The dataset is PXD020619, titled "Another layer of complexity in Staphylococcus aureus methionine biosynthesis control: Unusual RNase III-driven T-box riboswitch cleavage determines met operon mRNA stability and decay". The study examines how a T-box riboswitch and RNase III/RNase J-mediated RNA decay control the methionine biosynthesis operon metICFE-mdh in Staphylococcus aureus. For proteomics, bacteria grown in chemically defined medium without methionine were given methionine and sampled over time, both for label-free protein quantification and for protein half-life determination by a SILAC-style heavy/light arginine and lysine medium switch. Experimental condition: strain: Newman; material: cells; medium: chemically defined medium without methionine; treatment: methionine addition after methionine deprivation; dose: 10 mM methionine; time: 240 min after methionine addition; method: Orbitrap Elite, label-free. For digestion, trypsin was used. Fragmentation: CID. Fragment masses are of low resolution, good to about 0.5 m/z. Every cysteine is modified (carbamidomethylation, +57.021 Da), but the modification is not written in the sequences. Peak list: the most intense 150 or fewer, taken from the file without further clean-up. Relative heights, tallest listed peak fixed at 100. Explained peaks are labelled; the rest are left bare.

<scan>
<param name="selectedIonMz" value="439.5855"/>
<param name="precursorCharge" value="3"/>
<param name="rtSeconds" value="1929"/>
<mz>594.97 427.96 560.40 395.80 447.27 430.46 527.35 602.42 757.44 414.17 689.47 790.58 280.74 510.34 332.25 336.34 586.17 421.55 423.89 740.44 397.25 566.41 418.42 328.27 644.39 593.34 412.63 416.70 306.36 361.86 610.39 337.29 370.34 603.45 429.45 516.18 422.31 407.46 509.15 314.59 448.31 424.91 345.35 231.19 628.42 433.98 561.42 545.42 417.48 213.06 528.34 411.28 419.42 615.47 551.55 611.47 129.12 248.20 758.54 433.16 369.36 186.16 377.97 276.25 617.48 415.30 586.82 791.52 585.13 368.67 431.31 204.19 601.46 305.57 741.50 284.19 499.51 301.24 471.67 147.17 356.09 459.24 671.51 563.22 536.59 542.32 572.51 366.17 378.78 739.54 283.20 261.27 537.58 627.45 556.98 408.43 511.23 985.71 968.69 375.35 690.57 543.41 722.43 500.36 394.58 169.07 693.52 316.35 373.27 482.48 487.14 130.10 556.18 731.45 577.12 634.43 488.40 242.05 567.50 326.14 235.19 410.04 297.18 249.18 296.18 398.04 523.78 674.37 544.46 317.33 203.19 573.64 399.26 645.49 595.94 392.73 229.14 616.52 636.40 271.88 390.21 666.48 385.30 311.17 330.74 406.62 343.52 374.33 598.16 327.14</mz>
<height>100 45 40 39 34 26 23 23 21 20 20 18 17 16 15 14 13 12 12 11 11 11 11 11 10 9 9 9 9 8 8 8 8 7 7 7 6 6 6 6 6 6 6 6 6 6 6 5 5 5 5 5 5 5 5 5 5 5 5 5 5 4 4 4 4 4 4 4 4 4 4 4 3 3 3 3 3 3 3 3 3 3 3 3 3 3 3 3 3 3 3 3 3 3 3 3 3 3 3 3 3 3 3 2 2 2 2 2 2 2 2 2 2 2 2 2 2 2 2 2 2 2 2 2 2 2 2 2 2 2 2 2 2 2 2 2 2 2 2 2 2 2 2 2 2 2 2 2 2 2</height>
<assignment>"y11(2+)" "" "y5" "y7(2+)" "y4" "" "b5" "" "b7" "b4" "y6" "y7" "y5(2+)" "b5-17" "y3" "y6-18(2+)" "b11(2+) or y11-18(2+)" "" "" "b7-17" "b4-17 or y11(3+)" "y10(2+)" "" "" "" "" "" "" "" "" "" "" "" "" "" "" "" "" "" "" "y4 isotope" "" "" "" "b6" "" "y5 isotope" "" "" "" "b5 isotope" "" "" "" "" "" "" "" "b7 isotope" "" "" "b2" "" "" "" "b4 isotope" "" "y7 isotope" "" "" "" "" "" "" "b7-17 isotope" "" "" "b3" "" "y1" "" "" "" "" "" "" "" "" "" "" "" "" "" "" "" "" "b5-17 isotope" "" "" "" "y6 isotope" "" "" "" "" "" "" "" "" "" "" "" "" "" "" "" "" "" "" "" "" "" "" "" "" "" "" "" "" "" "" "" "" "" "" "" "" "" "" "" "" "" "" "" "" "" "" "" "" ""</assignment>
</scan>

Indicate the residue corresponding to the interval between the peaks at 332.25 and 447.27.
The residue matching the gap of 115.02 is aspartate (D), residue mass 115.03.

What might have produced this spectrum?
- KGDIITEIDGKK (99%)